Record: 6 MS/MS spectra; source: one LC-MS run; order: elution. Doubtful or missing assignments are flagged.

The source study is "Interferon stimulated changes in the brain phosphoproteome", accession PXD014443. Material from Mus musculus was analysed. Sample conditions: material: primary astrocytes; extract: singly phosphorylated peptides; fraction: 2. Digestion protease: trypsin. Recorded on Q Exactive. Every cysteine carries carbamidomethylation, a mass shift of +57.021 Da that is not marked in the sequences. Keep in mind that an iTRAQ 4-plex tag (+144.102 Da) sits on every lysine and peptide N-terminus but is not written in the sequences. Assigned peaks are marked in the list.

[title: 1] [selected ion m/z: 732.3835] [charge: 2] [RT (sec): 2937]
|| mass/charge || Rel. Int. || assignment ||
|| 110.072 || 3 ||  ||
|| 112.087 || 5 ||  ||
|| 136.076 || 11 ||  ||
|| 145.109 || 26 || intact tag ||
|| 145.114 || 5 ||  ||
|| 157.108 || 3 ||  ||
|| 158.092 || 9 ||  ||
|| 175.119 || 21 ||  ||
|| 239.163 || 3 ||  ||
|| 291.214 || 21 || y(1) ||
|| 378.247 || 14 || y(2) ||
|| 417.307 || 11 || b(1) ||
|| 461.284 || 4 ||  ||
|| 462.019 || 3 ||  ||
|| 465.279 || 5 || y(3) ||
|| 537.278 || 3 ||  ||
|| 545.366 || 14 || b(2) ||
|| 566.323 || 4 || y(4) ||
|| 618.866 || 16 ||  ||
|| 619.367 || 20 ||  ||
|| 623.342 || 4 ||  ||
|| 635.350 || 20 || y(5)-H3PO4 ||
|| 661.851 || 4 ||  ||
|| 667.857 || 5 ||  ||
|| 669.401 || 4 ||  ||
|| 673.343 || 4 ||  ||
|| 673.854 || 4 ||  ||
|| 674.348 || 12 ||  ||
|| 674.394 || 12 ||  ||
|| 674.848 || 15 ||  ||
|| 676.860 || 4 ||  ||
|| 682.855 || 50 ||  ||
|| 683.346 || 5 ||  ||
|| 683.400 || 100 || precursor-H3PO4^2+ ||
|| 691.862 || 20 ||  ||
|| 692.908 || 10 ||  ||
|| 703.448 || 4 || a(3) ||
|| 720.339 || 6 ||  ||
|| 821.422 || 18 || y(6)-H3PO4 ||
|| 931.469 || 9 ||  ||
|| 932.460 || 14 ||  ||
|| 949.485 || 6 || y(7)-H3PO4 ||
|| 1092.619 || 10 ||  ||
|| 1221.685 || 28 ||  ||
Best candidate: KQWS(ph)TSSK
How sure: 98%
Chemical formula: C53[13C]9H103N15[15N]3O20P; Bonds covered: 6 of 7; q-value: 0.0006; Taxon: Mus musculus

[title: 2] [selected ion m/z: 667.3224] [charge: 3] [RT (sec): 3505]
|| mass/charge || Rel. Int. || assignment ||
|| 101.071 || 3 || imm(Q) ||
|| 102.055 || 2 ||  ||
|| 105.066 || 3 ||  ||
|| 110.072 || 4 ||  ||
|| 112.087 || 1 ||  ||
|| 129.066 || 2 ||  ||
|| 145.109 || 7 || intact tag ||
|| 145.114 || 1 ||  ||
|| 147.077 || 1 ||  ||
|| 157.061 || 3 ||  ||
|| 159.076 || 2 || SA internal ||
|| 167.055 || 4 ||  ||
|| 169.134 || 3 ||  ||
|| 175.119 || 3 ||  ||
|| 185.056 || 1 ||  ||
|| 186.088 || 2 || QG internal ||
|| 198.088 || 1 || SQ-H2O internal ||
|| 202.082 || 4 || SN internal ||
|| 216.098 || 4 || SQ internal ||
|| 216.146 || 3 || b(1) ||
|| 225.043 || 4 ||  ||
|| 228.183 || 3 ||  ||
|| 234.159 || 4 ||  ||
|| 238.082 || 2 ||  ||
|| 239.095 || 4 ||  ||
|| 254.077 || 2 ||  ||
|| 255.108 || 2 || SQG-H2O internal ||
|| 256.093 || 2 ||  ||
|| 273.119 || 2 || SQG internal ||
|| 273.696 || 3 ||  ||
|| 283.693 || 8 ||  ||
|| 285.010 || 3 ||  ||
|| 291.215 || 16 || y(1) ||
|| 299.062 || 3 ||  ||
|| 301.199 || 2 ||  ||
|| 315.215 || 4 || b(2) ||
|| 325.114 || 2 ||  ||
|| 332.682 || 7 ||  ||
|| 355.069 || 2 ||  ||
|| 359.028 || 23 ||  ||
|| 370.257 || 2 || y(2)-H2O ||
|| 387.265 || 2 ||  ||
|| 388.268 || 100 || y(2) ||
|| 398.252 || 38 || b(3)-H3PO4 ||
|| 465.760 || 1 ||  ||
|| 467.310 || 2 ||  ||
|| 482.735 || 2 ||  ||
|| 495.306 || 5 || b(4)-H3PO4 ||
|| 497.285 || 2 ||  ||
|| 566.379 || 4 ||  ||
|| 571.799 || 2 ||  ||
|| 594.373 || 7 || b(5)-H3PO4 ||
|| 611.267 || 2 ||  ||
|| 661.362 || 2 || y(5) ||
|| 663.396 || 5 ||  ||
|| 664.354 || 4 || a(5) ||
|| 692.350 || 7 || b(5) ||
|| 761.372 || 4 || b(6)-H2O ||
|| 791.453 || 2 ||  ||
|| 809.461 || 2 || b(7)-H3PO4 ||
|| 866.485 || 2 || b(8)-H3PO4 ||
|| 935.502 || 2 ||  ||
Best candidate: AVT(ph)PVSQGSNSSSADPK
How sure: 99%
Chemical formula: C74[13C]6H135N22[15N]2O33P; Bonds covered: 6 of 16; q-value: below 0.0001; Taxon: Mus musculus

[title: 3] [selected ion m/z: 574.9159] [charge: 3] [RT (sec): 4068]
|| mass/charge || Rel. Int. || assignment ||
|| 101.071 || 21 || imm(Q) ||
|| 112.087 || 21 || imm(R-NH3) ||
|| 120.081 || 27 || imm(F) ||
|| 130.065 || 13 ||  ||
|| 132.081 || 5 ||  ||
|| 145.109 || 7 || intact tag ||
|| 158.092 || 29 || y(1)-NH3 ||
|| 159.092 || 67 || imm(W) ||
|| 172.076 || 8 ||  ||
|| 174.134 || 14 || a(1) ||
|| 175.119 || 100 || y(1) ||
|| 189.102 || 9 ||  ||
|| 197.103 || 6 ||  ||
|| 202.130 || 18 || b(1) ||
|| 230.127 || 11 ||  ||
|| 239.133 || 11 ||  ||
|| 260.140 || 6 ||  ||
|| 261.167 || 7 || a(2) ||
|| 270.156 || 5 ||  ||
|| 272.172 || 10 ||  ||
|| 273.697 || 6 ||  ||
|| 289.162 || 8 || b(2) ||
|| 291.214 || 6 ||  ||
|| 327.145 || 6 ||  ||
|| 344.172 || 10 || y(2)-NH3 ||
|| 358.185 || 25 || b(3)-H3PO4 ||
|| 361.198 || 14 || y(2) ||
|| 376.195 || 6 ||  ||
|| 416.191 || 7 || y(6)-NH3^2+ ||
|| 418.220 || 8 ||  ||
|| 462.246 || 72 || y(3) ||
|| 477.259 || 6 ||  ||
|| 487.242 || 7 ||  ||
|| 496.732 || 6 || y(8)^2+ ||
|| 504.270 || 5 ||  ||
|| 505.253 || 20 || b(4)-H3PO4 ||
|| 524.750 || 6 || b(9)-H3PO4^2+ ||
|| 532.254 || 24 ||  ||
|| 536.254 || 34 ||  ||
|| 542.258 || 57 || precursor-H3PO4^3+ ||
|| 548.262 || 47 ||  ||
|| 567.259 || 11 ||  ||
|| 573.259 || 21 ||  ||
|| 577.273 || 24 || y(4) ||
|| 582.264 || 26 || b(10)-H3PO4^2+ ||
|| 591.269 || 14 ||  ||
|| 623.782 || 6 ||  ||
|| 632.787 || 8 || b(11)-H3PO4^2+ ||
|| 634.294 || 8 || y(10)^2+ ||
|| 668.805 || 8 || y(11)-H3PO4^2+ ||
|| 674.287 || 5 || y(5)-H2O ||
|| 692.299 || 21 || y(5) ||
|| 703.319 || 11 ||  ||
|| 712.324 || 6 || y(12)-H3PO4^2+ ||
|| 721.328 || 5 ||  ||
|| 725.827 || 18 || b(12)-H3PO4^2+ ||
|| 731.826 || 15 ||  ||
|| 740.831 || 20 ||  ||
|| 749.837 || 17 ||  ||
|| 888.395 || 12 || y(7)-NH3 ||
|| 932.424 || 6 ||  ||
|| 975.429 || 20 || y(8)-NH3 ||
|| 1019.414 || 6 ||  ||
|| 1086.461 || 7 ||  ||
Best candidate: GSS(ph)FQSGRDDTWR
How sure: 98%
Chemical formula: C66[13C]3H104N22[15N]O27P; Bonds covered: 9 of 12; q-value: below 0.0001; Taxon: Mus musculus

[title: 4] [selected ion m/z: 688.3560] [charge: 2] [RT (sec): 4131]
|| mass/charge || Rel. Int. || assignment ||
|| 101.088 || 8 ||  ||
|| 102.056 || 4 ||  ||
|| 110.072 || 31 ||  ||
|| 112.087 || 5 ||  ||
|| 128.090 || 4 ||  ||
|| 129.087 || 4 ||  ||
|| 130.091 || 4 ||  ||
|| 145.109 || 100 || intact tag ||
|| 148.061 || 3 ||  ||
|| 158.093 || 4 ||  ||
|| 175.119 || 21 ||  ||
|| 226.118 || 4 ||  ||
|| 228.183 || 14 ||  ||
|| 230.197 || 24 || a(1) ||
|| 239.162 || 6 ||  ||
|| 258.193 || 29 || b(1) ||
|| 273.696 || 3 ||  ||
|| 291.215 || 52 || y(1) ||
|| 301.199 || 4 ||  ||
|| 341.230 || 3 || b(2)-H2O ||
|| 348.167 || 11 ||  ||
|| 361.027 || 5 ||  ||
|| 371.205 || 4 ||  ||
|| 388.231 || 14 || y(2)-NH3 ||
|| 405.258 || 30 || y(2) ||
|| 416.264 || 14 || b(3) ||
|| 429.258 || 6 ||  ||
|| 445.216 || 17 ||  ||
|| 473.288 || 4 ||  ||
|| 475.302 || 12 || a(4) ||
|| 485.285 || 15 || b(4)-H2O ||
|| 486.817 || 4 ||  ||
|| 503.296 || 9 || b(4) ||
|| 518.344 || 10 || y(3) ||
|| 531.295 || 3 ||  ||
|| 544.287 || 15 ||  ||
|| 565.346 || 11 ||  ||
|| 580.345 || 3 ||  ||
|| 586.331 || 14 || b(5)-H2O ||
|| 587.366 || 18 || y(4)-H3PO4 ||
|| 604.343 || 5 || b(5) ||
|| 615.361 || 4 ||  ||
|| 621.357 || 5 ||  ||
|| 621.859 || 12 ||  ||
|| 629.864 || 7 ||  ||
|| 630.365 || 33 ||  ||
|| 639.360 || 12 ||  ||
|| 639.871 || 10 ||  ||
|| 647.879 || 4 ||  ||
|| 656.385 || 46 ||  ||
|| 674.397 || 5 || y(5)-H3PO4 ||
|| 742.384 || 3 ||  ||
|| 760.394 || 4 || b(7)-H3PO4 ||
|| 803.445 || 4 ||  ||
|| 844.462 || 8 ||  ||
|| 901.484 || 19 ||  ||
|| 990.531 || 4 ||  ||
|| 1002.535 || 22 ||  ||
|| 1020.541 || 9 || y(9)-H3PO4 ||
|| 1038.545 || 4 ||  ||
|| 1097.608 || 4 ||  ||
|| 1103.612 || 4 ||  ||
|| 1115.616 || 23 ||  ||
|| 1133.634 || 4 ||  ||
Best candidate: LTGSTSS(ph)LNK
How sure: 90%
Next best: LTGSTS(ph)SLNK [10%]
The site of the modification is ambiguous.
Chemical formula: C49[13C]6H99N14[15N]2O22P; Bonds covered: 7 of 9; Taxon: Mus musculus

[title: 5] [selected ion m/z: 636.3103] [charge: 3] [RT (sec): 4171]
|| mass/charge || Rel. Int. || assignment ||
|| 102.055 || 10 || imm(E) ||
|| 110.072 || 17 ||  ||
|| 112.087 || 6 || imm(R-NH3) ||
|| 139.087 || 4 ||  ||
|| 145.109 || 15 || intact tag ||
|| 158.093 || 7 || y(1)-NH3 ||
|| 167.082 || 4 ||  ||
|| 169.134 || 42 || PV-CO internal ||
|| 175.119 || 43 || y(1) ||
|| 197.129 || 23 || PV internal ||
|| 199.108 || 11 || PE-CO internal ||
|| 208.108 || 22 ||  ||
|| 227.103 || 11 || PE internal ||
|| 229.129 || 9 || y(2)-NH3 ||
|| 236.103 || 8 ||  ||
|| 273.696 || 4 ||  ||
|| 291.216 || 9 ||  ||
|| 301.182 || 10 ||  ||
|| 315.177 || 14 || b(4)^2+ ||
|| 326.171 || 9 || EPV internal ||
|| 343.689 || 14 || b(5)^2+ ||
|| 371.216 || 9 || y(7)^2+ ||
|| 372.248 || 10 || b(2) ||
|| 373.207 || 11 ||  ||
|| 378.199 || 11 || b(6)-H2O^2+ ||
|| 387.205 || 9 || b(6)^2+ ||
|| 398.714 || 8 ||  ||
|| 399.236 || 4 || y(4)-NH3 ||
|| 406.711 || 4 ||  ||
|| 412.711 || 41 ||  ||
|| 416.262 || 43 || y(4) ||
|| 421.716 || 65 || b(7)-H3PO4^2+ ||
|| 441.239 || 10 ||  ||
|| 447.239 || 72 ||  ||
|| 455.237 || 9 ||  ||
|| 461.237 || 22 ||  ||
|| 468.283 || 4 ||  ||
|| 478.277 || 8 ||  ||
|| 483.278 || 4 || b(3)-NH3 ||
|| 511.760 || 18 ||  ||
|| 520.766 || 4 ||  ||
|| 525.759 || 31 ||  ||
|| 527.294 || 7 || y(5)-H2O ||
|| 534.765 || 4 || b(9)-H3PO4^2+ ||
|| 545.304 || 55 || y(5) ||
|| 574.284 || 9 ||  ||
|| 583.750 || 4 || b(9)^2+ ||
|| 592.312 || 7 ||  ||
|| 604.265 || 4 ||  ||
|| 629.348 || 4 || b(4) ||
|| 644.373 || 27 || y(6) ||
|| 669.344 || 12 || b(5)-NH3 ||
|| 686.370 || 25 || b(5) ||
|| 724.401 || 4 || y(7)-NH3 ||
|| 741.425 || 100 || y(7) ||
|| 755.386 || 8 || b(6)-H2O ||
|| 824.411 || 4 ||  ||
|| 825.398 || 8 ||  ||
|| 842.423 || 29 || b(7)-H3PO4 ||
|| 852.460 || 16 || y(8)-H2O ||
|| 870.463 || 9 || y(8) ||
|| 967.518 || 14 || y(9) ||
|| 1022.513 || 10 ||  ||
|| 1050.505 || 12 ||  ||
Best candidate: ARQEGSS(ph)PEPVEGLAR
How sure: 75%
Next best: ARQEGS(ph)SPEPVEGLAR [20%]
The site of the modification is ambiguous.
Taxon: Mus musculus

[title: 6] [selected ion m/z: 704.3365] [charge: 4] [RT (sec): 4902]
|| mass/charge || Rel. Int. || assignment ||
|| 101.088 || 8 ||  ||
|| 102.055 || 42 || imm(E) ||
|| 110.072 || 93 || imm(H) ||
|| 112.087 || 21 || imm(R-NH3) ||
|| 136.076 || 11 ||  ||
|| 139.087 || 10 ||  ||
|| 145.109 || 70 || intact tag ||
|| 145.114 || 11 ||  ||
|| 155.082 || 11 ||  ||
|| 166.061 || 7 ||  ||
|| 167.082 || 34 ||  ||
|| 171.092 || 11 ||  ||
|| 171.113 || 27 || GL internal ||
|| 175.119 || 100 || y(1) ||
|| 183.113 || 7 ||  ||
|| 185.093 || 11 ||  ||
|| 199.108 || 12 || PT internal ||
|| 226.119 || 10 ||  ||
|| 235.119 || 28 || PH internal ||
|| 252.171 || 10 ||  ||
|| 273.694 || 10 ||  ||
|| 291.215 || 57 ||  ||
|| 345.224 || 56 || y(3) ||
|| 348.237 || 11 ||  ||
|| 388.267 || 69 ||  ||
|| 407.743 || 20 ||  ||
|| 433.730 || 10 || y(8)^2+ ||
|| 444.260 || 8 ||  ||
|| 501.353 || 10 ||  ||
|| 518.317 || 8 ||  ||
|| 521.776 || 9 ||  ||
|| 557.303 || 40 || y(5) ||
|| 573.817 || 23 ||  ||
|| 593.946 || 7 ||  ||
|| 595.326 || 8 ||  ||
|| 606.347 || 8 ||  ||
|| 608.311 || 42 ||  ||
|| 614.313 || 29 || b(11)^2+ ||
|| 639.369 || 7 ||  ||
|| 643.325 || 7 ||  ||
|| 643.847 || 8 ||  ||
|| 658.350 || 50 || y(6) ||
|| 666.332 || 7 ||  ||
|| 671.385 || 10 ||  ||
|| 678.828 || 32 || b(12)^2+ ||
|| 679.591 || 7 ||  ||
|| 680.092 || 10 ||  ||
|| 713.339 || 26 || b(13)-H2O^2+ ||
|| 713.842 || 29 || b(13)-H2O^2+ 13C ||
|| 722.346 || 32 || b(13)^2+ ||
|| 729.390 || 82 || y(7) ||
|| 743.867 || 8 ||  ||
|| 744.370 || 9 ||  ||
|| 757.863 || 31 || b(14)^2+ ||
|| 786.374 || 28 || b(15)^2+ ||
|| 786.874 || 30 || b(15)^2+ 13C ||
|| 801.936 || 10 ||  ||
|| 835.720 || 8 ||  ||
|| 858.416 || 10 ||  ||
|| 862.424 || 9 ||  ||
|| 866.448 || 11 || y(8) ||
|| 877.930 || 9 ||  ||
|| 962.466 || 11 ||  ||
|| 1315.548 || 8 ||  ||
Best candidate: IGGGREPTEGEESAGLS(ph)PHATPDAVR
How sure: 90%
Chemical formula: C111[13C]3H185N35[15N]O45P; Bonds covered: 11 of 25; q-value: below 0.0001; Taxon: Mus musculus